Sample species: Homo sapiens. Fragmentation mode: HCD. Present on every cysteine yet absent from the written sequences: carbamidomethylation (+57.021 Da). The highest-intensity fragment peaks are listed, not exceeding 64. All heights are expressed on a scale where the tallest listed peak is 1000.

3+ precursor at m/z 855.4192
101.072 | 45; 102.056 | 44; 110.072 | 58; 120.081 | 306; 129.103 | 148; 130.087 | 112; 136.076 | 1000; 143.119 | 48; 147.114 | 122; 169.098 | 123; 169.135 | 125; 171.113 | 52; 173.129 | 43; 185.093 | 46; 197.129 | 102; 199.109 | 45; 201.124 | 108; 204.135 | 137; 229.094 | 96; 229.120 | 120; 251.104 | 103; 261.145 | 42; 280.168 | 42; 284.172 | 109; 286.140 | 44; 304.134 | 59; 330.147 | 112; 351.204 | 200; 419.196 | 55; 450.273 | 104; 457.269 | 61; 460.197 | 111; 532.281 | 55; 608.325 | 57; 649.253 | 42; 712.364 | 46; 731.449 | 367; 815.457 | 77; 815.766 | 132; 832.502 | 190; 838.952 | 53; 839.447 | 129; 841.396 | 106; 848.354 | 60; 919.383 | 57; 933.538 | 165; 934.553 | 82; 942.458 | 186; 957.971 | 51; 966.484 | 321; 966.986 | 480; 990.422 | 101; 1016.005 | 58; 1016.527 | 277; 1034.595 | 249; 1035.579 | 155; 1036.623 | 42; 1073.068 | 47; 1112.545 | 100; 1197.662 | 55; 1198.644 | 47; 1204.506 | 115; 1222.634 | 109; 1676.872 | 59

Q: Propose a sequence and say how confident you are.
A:
  MATTEDAQAAVDYYTTTPALVFGK - 99%

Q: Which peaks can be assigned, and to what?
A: 136.076 = imm(Y); 731.449 = y7; 120.081 = imm(F); 1034.595 = y10; 351.204 = y3; 832.502 = y8; 933.538 = y9; 129.103 = y1-H2O; 204.135 = y2; 169.098 = int(PA); 147.114 = y1; 1204.506 = b12; 130.087 = y1-NH3; 450.273 = y4; 990.422 = b10; 815.457 = y8-NH3; 848.354 = b8; 304.134 = b3; 1016.005 = y19 2+; 919.383 = b9; 1197.662 = y11; 171.113 = int(AV); 143.119 = int(AV-CO); 101.072 = imm(Q); 199.109 = int(TP); 102.056 = imm(E); 286.140 = int(AVD); 649.253 = b6

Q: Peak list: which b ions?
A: b3, b6, b8, b9, b10 and b12.

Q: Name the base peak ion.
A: The peak at m/z 136.076 is imm(Y): the immonium ion of tyrosine.

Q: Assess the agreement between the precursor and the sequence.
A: Compared with the calculated m/z (855.4124), the error amounts to +8.0 ppm.